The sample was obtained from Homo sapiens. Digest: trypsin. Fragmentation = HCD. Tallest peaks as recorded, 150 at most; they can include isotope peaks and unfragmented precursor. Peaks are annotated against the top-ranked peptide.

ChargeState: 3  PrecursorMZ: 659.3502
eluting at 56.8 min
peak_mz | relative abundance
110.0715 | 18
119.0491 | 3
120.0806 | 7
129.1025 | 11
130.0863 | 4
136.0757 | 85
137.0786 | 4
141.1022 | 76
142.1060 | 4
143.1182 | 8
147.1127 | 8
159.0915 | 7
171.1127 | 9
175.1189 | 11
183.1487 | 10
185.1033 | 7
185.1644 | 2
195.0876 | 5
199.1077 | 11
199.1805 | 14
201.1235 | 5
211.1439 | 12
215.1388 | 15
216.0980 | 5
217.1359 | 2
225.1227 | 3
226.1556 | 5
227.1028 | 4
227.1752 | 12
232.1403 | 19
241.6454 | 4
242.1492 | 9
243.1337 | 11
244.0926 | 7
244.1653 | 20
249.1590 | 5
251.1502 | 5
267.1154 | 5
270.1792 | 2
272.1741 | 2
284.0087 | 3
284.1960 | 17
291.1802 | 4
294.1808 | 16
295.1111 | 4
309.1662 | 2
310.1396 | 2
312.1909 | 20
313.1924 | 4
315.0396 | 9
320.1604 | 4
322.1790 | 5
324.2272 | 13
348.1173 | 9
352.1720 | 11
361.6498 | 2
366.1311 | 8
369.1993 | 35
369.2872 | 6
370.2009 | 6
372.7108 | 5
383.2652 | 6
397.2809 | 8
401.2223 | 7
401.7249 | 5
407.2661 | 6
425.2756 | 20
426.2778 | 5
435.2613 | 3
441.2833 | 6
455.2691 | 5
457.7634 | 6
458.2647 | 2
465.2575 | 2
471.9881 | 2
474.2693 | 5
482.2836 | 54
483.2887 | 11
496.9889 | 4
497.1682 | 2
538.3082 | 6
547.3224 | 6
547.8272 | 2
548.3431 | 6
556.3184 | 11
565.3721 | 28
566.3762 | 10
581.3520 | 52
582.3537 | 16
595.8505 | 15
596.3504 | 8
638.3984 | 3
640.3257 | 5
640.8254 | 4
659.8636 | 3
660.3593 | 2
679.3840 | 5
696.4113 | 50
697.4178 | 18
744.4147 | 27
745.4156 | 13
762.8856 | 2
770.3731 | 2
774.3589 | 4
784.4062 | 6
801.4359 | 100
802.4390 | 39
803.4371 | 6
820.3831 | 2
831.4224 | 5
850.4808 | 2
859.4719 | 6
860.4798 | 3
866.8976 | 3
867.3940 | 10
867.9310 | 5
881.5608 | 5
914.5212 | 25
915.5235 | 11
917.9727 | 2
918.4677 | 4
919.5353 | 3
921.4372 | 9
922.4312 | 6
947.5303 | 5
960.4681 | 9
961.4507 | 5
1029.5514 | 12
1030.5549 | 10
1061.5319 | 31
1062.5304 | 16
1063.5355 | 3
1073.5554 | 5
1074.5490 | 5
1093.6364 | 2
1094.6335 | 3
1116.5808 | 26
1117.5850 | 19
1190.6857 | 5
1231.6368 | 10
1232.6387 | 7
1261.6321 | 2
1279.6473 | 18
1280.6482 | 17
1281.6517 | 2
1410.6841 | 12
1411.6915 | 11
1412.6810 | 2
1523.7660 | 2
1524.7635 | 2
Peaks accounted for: 801.44 [y7], 136.08 [Imm-Y], 482.28 [y4], 581.35 [y5], 802.44 [y7 13C], 369.20 [y3], 744.41 [y6], 1116.58 [y10], 914.52 [y8], 425.28 [TPLL internal], 312.19 [a3], 232.14 [y2], 1117.59 [y10 13C], 110.07 [Imm-H], 1279.65 [y11], 1280.65 [y11 13C], 582.35 [y5 13C], 215.14 [a2], 199.18 [LL-CO internal], 324.23 [PLL internal], 745.42 [y6 13C], 1410.68 [y12], 211.14 [PL internal], 227.18 [LL internal], 1029.55 [y9], 483.29 [y4 13C], 915.52 [y8 13C], 243.13 [b2], 199.11 [TP internal], 1411.69 [y12 13C], 175.12 [y1], 352.17 [y3-NH3], 183.15 [PL-CO internal], 1030.55 [y9 13C], 171.11 [LG internal], 348.12 [YSD-H2O internal], 366.13 [YSD internal], 143.12 [LG-CO internal], 401.22 [y7++], 185.10 [y3++], 784.41 [y7-NH3], 548.34 [b5-H2O], 803.44 [y7 13C2], 457.76 [y8++], 370.20 [y3 13C], 322.18 [b3-H2O], 679.38 [b6-H2O], 267.12 [MY-CO internal], 401.72 [y7++ 13C], 195.09 [HG internal], 640.33 [y11++], 251.15 [IH internal], 455.27 [PLLM internal], 426.28 [TPLL internal 13C], 372.71 [y6++], 640.83 [y11++ 13C], 137.08 [Imm-Y 13C], 241.65 [y4++], 320.16 [GYV internal], 291.18 [y5++], 313.19 [a3 13C], 295.11 [MY internal], 918.47 [y16++ 13C], 225.12 [b2-H2O], 435.26 [b4-H2O], 1523.77 [y13], 1524.76 [y13 13C], 458.26 [y8++ 13C], 1281.65 [y11 13C2], 917.97 [y16++], 497.17 [MYSD internal], 465.26 [y4-NH3], 1261.63 [y11-H2O]
Best match: [Acetyl]-VTPLLMYSDLGYVIHGR
ID confidence: confident, 99%
PTMs: acetylation on the N-terminus
Monoisotopic mass: 1975.0237 Da
Precursor mass error: +2.6 ppm
Explained intensity: 61%
Bonds covered: 15 of 16
From protein: Ectonucleotide pyrophosphatase/phosphodiesterase family member 7 (ENPP7, Q6UWV6)
Protein positions: 327-343
Neutral mass: 1975.029 Da